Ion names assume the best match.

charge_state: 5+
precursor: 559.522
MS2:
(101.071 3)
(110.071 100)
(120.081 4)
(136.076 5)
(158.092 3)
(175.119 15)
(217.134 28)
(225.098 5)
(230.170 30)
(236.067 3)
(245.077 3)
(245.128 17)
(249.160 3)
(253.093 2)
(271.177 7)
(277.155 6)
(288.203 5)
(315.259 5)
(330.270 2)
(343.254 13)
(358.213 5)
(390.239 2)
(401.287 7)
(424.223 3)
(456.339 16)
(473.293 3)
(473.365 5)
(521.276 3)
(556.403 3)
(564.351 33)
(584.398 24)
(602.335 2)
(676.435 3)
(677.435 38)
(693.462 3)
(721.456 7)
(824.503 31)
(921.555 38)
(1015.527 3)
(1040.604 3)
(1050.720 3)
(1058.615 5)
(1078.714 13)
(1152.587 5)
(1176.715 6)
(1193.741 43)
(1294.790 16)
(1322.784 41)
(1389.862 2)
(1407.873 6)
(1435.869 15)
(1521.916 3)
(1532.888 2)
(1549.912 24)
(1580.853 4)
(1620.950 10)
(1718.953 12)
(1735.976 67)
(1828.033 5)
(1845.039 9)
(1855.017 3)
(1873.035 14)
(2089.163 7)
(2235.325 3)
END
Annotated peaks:
y1 175.119
y2 288.203
y3 401.287
y4 564.351
y5 677.435
y6 824.503
y7 921.555
y8 1058.615
b1 343.254
b2 456.339
b3 584.398
b4 721.456
b5 1078.714
b6 1193.741
b7 1322.784
b8 1435.869
b9 1549.912
b10 1620.950
b11 1735.976
b12 1873.035
y1-NH3 158.092
y2-NH3 271.177
b6-NH3 1176.715
b9-NH3 1532.888
b11-NH3 1718.953
b12-H2O 1855.017
a1 315.259
a3 556.403
a4 693.462
a5 1050.720
a7 1294.790
a8 1407.873
a9 1521.916
a12 1845.039
PF-CO internal 217.134
DH-CO internal 225.098
DE internal 245.077
PF internal 245.128
IY-CO internal 249.160
DH internal 253.093
IY internal 277.155
PFI internal 358.213
IYI internal 390.239
FIY internal 424.223
K(tmt)D internal 473.293
PFIY internal 521.276
K(tmt)DE internal 602.335
imm(Q) 101.071
imm(H) 110.071
imm(F) 120.081
imm(Y) 136.076
tag ion 230.170
Candidates, best first:
* (tmt)-ILQHK(tmt)DELNADHPFIYIIR [almost certain, 99%]
Modified residues: a TMT 6/10/11-plex tag on the N-terminus and a TMT 6/10/11-plex tag on K5; Theoretical neutral mass: 2792.5743 Da; Matched intensity: 94%; Cleavages seen: 18 of 18; Source protein: Serpin B5 (SERPINB5, P36952); Position in protein: 341-359; Taxon: Homo sapiens; Observed mass: 2792.574 Da

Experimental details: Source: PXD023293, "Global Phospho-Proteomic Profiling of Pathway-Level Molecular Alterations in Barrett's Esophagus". The sample comes from Homo sapiens. Experimental condition: material: esophageal biopsy; multiplexed: Barrett's esophagus, paired adjacent normal and non-Barrett's control biopsies. For digestion, trypsin was used. Instrument of acquisition: Q Exactive HF-X. These are deconvoluted peaks, so an ion of higher charge, the precursor included, can appear at its 1+ m/z.